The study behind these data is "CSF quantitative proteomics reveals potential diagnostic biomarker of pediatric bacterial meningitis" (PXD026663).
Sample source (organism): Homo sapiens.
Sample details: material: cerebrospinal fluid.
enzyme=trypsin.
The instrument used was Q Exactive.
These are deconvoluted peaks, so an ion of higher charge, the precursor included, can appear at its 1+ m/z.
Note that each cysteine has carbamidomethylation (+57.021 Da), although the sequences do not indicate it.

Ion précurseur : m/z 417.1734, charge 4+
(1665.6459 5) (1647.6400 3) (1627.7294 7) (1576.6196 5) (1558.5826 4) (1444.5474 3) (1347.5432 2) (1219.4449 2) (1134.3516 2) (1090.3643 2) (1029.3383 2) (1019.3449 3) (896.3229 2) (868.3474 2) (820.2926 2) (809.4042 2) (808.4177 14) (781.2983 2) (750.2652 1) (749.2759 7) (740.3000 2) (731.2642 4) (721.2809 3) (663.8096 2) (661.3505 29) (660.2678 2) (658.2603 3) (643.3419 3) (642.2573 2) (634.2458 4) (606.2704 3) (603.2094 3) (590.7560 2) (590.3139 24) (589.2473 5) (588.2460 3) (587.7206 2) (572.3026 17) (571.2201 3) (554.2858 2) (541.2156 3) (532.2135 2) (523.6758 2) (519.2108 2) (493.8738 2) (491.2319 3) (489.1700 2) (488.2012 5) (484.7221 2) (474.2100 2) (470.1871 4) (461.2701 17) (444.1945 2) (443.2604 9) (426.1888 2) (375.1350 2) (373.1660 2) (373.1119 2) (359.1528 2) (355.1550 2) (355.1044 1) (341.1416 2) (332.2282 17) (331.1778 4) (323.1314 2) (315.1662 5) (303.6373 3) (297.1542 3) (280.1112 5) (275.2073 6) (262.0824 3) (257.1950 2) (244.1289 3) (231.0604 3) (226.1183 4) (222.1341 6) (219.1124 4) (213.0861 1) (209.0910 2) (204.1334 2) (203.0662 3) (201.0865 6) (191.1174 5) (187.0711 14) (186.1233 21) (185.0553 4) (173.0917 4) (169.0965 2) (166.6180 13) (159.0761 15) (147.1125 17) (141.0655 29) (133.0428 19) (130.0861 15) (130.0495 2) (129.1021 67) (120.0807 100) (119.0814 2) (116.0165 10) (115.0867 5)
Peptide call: ADDKETCFAEEGKK + a calcium ion in place of two protons (+37.947 Da) (site open)
Est. probability: 90%
Protein match: Albumin (ALB, P02768)
Residues: 585-598
Fragment assignments:
mz,ion
120.0807,imm(F)
129.1021,y1-H2O+
661.3505,y6+
590.3139,y5+
186.1233,int GK
133.0428,imm(C(cam))
332.2282,y3+
147.1125,y1+
461.2701,y4+
572.3026,y5-H2O+
130.0861,y1-NH3+
159.0761,a2+
808.4177,y7+
187.0711,b2+
166.6180,y3++
443.2604,y4-H2O+
222.1341,y4-H2O++
201.0865,int AE
275.2073,y2+
1576.6196,y13-H2O+
191.1174,int FA-CO
315.1662,int EGK
173.0917,int AE-CO
331.1778,y6++
219.1124,int FA
297.1542,int EGK-H2O
643.3419,y6-H2O+
603.2094,b10++
532.2135,y13+++
493.8738,y12+++
740.3000,y12++
257.1950,y2-H2O+